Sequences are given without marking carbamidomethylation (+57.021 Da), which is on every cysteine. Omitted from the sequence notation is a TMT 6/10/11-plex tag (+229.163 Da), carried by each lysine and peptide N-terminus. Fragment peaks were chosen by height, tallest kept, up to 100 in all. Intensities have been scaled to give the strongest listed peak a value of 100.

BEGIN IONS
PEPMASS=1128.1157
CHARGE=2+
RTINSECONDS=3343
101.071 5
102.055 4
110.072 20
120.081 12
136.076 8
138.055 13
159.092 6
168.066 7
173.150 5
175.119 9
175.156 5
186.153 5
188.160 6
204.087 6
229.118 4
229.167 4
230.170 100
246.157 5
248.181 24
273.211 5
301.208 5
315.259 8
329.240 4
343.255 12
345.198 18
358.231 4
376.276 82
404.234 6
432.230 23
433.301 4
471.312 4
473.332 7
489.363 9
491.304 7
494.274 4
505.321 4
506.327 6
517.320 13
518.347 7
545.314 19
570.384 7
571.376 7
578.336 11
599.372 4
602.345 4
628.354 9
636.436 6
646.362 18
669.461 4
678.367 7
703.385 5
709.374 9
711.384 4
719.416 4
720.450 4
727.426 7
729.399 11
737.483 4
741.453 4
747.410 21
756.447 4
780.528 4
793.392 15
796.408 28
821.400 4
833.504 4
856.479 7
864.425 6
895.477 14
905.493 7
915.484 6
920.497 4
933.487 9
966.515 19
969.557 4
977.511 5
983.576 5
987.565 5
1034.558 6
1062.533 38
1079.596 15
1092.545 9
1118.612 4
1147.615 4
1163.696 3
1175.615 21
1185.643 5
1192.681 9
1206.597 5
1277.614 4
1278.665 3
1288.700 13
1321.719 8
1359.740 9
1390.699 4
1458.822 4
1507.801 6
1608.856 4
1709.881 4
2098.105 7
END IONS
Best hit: DSITTWEILAVSMSDK picked at isotope +1
Match confidence: fairly confident
Mods: only the fixed ones | Chemical formula: C94[13C]8H166N20[15N]2O32S | Monoisotopic mass: 2253.1968 Da | Share of listed intensity explained: 58% | Observed mass: 2254.217 Da (M+1 peak) | Order taken from the database: none
Ion assignments:
102.055	immonium E
159.092	immonium W
230.170	whole tag
345.198	b1
376.276	y1
404.234	a2
432.230	b2
491.304	y2
517.320	a3
545.314	b3
578.336	y3
628.354	b4-H2O
646.362	b4
709.374	y4
719.416	a5
729.399	b5-H2O
747.410	b5
796.408	y5
895.477	y6
905.493	a6
915.484	b6-H2O
933.487	b6
966.515	y7
1062.533	b7
1079.596	y8
1118.612	p-H2O++
1147.615	a8
1175.615	b8
1192.681	y9
1288.700	b9
1321.719	y10
1359.740	b10
1507.801	y11
1608.856	y12
Probably mixed in: LYGDDALDNALQTFIK (2+, m/z 1128.12): y2 489.363, b4 678.367, b5 793.392, b6 864.425, b7 977.511, b8 1092.545, y8 1163.696, b11 1390.699

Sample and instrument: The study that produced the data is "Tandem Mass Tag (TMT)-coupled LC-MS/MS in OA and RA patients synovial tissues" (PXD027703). The sample material stems from Homo sapiens. The sample: run type: fraction series; material: synovial tissue; mixed groups: rheumatoid arthritis pools and osteoarthritis pools; extract: high pH reversed-phase peptide fraction. Protease for the digest: trypsin. The instrument in this experiment was Q Exactive; ions were fragmented by HCD.